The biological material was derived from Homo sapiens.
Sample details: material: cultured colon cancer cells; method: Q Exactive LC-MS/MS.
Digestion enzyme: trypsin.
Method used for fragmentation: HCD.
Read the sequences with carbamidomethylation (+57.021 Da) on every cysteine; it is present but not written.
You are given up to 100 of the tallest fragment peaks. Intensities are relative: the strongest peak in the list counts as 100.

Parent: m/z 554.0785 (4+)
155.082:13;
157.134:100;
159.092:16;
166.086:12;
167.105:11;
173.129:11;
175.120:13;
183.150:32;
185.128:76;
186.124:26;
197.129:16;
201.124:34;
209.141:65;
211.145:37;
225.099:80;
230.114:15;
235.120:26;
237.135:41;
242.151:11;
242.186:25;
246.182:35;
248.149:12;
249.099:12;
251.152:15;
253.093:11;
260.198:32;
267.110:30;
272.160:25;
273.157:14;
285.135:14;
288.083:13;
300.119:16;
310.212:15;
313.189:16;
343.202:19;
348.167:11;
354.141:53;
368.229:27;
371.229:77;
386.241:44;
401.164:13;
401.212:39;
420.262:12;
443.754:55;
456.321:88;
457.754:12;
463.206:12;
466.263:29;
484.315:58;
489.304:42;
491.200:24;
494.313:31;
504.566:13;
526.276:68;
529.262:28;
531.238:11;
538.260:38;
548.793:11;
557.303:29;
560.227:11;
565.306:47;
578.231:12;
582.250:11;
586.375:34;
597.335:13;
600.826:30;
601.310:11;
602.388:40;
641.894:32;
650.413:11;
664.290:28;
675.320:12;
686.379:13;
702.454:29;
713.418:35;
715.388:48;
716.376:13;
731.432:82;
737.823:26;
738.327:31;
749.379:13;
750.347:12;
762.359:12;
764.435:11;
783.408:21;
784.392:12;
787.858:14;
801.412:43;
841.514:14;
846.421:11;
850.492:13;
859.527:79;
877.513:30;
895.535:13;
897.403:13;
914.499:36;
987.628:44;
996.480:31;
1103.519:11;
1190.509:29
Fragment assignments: y2 (260.198); y4 (489.304); y5 (602.388); y6 (731.432); y7 (859.527); y8 (987.628); y8^2 (494.313); y10^2 (586.375); y11^2 (650.413); y15^2 (850.492); b3 (273.157); b4 (386.241); b7 (686.379); b8 (801.412); b8^2 (401.212); b9 (914.499); b9^2 (457.754); b11^2 (557.303); y2-H2O (242.186); y3-NH3 (371.229); y6-H2O (713.418); y7-H2O (841.514); y11-NH3^2 (641.894); b4-H2O (368.229); b8-H2O (783.408); b8-NH3 (784.392); b11-NH3^2 (548.793); int. GDD (288.083); int. LQA (313.189); int. LTQ (343.202)
Possible identities:
- SGKLKGDDLQAIKKELTQIK: firm, 99%
Mods: none
Calculated monoisotopic mass: 2212.2791 Da
Error: +2.6 ppm
Share of listed intensity explained: 34%
Bonds covered: 14 of 19
Source protein: Heterogeneous nuclear ribonucleoproteins C1/C2 (HNRNPC, P07910)
Species: Homo sapiens
Order not shown by the fragments: S1-K3, G6-D7, T17-Q18, I19-K20